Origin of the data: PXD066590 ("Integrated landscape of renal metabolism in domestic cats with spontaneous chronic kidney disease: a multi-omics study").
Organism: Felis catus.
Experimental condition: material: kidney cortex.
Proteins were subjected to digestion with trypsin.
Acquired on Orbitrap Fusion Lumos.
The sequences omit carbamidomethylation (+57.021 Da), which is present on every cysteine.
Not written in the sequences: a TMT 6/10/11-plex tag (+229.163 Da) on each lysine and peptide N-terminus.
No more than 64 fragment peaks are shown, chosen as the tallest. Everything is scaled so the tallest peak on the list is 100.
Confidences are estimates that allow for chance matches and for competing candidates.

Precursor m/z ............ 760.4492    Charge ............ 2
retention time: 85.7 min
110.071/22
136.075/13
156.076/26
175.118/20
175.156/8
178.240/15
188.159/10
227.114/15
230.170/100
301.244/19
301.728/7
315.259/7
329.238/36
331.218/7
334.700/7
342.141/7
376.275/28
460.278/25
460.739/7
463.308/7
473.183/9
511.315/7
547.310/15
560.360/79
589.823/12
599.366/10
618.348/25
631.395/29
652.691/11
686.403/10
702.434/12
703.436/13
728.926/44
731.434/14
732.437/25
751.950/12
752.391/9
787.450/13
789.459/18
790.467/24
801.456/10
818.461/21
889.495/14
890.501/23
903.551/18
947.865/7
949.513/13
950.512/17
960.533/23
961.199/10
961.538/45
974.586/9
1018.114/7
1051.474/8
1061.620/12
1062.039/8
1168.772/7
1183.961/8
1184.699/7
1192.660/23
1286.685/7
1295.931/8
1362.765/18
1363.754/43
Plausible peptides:
#1 VMSALSAAPSK 99%
Modifications: only the fixed ones
Calculated mass: 1518.8845 Da
Bond coverage: 10 of 10
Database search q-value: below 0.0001
Observed mass: 1518.884 Da
Order not fixed by the main ion series: none
Ions assigned:
230.170: tag ion
301.244: a1+
329.238: b1+
376.275: y1+
460.278: b2+
463.308: y2+
547.310: b3+
560.360: y3+
618.348: b4+
631.395: y4+
702.434: y5+
703.436: a5+
731.434: b5+
789.459: y6+
790.467: a6+
818.461: b6+
889.495: b7+
960.533: b8+